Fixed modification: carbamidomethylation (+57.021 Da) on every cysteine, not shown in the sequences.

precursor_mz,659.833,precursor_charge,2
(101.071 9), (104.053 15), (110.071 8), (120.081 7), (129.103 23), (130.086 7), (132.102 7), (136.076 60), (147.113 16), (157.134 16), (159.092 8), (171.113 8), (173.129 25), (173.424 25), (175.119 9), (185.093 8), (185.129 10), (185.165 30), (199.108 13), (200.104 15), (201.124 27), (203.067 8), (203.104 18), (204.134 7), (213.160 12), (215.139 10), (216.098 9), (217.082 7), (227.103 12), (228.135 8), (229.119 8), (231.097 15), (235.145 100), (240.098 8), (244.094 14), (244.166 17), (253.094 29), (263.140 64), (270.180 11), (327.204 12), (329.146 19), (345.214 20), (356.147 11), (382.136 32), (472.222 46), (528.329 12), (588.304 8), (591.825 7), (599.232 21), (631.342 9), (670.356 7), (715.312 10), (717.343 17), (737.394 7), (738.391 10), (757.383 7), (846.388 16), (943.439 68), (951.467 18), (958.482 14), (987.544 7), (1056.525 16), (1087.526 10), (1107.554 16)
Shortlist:
1. YVLPEENEPTK (99%)
Mods: none; Molecular formula: C59H91N13O21; Calculated monoisotopic mass: 1317.6452 Da; Explained intensity: 45%; Order not shown by the fragments: Y1-V2, N7-E8, P9-T10
Fragment matches: 147.113 [y1 +K]; 345.214 [y3 +PT]; 588.304 [y5 +NE]; 717.343 [y6 +E]; 846.388 [y7 +E]; 943.439 [y8 +P]; 472.222 [y8 2+]; 1056.525 [y9 +L]; 263.140 [b2 +YV]; 129.103 [y1-H2O]; 130.086 [y1-NH3]; 327.204 [y3-H2O]; 235.145 [a2]; 356.147 [int. PEE]; 599.232 [int. PEENE]; 136.076 [immonium Y]

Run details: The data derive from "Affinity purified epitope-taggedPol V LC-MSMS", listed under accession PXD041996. The sample comes from Arabidopsis thaliana. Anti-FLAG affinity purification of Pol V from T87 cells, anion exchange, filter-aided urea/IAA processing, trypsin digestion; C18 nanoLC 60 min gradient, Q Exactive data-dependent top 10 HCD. The sample: strain: T87 cell line; material: cultured cells; genotype: stably expressing 3xFLAG-10xHis-NRPE1 and GFP; extract: anti-FLAG affinity purified Pol V complex; medium: JPL3 medium. Proteolytic enzyme: trypsin. Fragmentation by HCD; spectra measured on Q Exactive.